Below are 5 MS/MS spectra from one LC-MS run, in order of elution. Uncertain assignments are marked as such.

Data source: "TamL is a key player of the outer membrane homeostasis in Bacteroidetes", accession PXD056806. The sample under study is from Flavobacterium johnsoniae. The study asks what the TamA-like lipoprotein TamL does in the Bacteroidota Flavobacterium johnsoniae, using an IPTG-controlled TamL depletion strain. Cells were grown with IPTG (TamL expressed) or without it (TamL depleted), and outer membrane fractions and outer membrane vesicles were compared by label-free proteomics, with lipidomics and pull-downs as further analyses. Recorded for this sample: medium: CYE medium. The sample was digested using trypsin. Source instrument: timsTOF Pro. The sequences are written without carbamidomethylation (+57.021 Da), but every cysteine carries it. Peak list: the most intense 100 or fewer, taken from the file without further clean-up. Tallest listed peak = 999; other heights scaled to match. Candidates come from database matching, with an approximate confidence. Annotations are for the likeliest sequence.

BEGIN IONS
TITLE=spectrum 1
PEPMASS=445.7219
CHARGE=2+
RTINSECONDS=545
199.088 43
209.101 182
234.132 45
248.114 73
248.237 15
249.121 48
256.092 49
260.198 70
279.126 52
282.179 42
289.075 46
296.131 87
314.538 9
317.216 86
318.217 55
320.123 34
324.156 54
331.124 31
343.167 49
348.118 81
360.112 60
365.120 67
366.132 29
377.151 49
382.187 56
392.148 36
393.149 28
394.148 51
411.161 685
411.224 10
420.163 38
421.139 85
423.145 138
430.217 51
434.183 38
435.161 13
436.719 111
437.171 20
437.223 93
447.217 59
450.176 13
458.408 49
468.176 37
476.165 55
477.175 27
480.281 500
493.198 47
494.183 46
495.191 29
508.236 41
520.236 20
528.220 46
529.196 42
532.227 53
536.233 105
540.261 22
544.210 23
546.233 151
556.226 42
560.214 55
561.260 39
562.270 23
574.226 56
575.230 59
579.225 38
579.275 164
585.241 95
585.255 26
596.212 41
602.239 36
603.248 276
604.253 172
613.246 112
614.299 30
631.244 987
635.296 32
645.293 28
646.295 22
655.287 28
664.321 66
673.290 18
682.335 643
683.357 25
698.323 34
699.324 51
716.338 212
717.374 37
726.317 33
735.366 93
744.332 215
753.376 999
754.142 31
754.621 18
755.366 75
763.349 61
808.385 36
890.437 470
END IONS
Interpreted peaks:
y(2)+ +LK 260.198
y(3)+ +G 317.216
y(4)+ +Y 480.281
y(6)+ +SD 682.335
y(7)+ +A 753.376
b(2)+ +HA 209.101
b(3)+ +S 296.131
b(4)+ +D 411.161
b(5)+ +Y 574.226
b(6)+ +G 631.244
b(7)+ +L 744.332
y(6)-H2O+ 664.321
y(7)-H2O+ 735.366
b(5)-H2O+ 556.226
b(6)-H2O+ 613.246
b(7)-H2O+ 726.317
a(6)+ 603.248
a(7)+ 716.338
precursor-H2O++ 436.719
precursor+ 890.437
precursor-H2O++ M+1 437.223
a(6)+ M+1 604.253
Likeliest peptide: HASDYGLK (99%)
PTMs: none

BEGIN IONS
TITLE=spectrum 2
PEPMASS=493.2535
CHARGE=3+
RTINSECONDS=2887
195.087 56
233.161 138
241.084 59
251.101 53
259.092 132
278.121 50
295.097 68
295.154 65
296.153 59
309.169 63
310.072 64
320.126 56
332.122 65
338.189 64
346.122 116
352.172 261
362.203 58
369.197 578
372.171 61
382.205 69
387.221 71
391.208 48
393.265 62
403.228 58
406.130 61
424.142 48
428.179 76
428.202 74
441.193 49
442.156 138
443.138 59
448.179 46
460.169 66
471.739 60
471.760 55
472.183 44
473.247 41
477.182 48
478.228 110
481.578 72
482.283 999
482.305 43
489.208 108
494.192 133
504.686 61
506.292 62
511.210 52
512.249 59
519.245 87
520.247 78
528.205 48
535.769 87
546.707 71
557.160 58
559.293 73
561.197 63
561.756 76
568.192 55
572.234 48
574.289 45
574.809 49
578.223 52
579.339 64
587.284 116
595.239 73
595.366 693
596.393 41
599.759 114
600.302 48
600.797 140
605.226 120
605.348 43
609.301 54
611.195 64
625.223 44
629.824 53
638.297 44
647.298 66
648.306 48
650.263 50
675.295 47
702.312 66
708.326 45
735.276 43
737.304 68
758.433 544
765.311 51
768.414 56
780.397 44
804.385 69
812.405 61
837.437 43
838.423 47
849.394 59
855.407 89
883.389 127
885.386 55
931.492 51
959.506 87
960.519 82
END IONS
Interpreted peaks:
y(3)+ +GHR 369.197
y(4)+ +I 482.283
y(5)+ +I 595.366
y(6)+ +Y 758.433
y(8)+ +SN 959.506
y(10)++ +EE 609.301
b(4)+ 519.245
b(7)+ +SNY 883.389
y(2)-NH3+ 295.154
y(3)-NH3+ 352.172
y(8)-NH3++ 471.739
y(9)-H2O++ 535.769
y(10)-H2O++ 600.302
b(6)-H2O+ 702.312
a(2)+ 233.161
a(3)+ 362.203
internal GH 195.087
internal EE-H2O 241.084
internal EE 259.092
internal EES 346.122
internal EESN 460.169
internal SNYI 478.228
Likeliest peptide: FIEESNYIIGHR (99%)
PTMs: none

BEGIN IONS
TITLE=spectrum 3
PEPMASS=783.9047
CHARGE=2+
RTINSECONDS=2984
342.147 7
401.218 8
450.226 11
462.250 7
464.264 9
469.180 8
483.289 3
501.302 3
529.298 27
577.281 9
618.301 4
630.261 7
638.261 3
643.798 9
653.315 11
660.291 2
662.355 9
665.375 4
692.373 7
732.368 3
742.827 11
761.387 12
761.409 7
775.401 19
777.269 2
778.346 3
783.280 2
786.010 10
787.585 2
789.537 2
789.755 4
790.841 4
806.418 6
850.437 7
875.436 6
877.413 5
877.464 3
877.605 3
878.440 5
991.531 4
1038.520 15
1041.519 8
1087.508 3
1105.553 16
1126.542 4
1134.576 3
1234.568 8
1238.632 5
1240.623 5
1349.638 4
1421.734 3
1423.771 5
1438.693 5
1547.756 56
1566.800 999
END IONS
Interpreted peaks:
y(4)+ 462.250
y(5)+ +D 577.281
y(7)+ +AL 761.409
y(8)+ +N 875.436
y(9)+ +Y 1038.520
y(11)+ +SL 1238.632
y(13)+ +AE 1438.693
b(5)+ 529.298
b(6)+ +Y 692.373
b(7)+ +N 806.418
b(10)+ +ALD 1105.553
y(10)-NH3+ 1134.576
y(12)-H2O+ 1349.638
a(5)+ 501.302
precursor-NH3++ 775.401
precursor+ 1566.800
Likeliest peptide: KAESLYNALDESVK (60%); or another sequence or form (40%)

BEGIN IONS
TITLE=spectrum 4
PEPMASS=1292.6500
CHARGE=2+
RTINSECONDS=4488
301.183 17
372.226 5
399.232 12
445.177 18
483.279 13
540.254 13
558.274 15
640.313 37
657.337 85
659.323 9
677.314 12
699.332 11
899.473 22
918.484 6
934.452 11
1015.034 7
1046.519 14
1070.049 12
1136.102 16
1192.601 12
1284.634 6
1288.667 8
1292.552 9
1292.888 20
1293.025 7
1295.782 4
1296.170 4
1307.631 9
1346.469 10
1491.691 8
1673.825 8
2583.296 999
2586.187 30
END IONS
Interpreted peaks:
y(3)+ +PGK 301.183
y(4)+ +A 372.226
b(6)+ 558.274
b(7)+ +V 657.337
b(13)+ 1284.634
b(6)-H2O+ 540.254
b(7)-NH3+ 640.313
Likeliest peptide: MANAGLVPSDVTQAIAEQSLESAPGK (60%); or another sequence or form (40%)

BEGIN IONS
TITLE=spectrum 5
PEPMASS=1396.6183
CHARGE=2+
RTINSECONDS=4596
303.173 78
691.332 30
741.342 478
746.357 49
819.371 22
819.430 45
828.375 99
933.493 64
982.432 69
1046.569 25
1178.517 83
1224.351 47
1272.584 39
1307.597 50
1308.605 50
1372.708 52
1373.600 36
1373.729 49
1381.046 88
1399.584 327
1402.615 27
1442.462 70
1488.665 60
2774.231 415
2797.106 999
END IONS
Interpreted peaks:
y(2)+ +QR 303.173
y(7)+ 819.371
b(7)+ 741.342
b(8)+ +S 828.375
b(13)-H2O+ 1402.615
Likeliest peptide: [-17.0265]-QTDLSNVSSDYLNTGFTFEDNGTQR (60%); or another sequence or form (40%)